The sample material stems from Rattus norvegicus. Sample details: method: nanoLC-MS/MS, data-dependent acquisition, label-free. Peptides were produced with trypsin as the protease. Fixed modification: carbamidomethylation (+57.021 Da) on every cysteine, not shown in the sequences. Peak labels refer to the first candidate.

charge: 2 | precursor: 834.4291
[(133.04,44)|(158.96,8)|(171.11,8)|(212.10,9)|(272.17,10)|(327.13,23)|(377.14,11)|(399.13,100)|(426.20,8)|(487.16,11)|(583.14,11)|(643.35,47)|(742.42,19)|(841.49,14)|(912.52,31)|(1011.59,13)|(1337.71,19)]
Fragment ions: 133.04 = immonium C(cam), 171.11 = b2, 327.13 = internal PND, 426.20 = internal PNDV, 487.16 = internal CPND, 643.35 = y6, 742.42 = y7, 841.49 = y8, 912.52 = y9, 1011.59 = y10, 1337.71 = y13
Peptide candidates:
* GICPNDVAVVPISGNR, probable
Mods: only the fixed ones; Formula: C70H118N22O23S; Precursor error: -1.5 ppm; Share of listed intensity explained: 61%; Protein: Prolactin-inducible protein homolog (Pip, A6IF54); Taxon: Rattus norvegicus; Observed mass: 1666.844 Da; Order not shown by the fragments: G1-I2, P4-D6, P11-R16